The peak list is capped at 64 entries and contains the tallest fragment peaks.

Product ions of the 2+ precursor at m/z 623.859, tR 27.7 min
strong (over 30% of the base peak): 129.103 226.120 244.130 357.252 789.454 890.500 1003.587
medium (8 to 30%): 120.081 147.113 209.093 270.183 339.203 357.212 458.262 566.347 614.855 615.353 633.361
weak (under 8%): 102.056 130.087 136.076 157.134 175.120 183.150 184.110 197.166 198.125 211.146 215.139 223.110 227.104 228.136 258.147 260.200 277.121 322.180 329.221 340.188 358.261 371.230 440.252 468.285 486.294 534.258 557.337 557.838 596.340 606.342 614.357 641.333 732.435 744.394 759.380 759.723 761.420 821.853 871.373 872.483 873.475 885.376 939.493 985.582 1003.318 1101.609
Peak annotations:
mz,ion
147.113,y1 +K
260.200,y2 +L
357.252,y3 +P
486.294,y4 +E
633.361,y5 +F
732.435,y6 +V
789.454,y7 +G
890.500,y8 +T
1003.587,y9 +L
566.347,y10(2+) +K
244.130,b2 +DK
357.212,b3 +L
458.262,b4 +T
258.147,b5(2+) +G
614.357,b6 +V
761.420,b7 +F
129.103,y1-18
130.087,y1-17
468.285,y4-18
872.483,y8-18
873.475,y8-17
985.582,y9-18
557.337,y10-18(2+)
557.838,y10-17(2+)
226.120,b2-18
227.104,b2-17
339.203,b3-18
340.188,b3-17
440.252,b4-18
596.340,b6-18
744.394,b7-17
329.221,a3
614.855,parent-18(2+)
615.353,parent-17(2+)
183.150,internal-PL-28
211.146,internal-PL
215.139,internal-LT
277.121,internal-FE
371.230,internal-LTGV
102.056,imm(E)
120.081,imm(F)
Rank 1: DKLTGVFEPLK
Estimated probability: 0.99
Theoretical neutral mass: 1245.6969 Da
Share of listed intensity explained: 87%
Backbone bonds with an ion: 10 of 10
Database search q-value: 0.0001
Protein match: DUF2442 domain-containing protein (GFC01_06255, A0A6N7IQK5)
Stretches of unproven order: none

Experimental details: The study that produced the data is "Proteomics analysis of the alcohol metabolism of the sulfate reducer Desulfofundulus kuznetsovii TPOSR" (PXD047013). Source organism: Desulfofundulus sp. TPOSR. Experimental condition: strain: TPOSR (DSM 110707); genome: GCF_011393055.1; material: cells; treatment: lactate (20 mM) as electron donor; time: mid-exponential phase. Digestion enzyme: trypsin. For these measurements the instrument was Orbitrap Exploris 480 and fragmentation was done by HCD.